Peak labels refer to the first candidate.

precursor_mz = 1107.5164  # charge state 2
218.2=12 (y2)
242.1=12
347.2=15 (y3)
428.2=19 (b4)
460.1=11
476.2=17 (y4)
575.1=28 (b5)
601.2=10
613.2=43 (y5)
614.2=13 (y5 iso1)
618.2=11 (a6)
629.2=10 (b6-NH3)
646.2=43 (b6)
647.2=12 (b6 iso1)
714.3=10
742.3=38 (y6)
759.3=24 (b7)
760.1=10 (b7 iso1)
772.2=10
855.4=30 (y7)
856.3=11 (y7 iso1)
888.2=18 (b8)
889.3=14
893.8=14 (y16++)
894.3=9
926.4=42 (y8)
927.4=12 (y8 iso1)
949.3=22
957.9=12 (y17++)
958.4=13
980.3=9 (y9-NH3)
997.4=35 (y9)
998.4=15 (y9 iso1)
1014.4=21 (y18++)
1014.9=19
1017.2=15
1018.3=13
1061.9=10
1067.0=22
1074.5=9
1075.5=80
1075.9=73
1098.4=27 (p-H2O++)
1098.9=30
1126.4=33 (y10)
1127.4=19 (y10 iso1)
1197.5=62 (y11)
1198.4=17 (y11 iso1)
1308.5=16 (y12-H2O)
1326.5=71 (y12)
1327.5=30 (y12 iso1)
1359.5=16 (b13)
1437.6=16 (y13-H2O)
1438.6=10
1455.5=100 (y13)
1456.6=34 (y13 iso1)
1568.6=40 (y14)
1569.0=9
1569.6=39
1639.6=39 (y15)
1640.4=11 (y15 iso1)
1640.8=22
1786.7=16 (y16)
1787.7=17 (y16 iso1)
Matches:
* ADIQM[Oxidation]ALEEAEAALEHEEAK (confidence 99%)
Mods: oxidation on M5
Calculated mass: 2213.0158 Da
Precursor mass error: +1.1 ppm
Bonds covered: 17 of 19
Source protein: Myosin-3 (Myh3, P13541)
Taxon: Mus musculus
Residues whose order the peaks leave open: A1-D2, A19-K20

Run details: Sample source (organism): Mus musculus. The proteins had been digested by trypsin. MS2 spectra: HCD, acquired on Orbitrap Fusion Lumos. Expect fragment mass errors of up to 0.5 m/z.